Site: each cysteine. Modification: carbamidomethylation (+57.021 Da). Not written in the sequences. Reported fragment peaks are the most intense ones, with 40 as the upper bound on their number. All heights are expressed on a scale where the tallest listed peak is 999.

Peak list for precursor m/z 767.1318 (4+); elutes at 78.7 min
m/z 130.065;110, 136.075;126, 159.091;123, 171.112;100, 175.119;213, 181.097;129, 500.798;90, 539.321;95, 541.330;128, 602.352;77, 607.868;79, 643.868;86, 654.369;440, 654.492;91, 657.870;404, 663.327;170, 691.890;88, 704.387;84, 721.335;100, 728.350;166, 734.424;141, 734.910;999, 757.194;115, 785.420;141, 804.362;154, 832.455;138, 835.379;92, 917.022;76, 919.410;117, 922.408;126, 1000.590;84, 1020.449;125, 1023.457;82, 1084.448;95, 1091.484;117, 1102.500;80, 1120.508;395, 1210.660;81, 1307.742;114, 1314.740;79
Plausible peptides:
#1 [+32.0564]-VK[+32.0564]K[+32.0564]SDCGEWQWSVCVPTSGDCGLGTR (confidence 0.40)
#2 something unlisted (confidence 0.60)
Peak annotations:
159.091  immonium W
175.119  y1
500.798  b8++
654.492  b5
657.870  b10++
663.327  y6
785.420  b12-H2O++
835.379  y8
922.408  y9
1000.590  b8
1023.457  y10
1102.500  y11-H2O
1120.508  y11
1314.740  b10

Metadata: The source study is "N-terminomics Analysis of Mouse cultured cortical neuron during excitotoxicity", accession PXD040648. The analysed material came from Mus musculus. The sample: strain: C57BL/6; material: primary cortical neurons (embryonic, 7 days in vitro); medium: neurobasal medium with B27; extract: N-terminal peptide enrichment (TAILS); fraction: fraction 1. Enzyme used for proteolysis: trypsin. Instrument and fragmentation method: LTQ Orbitrap, HCD.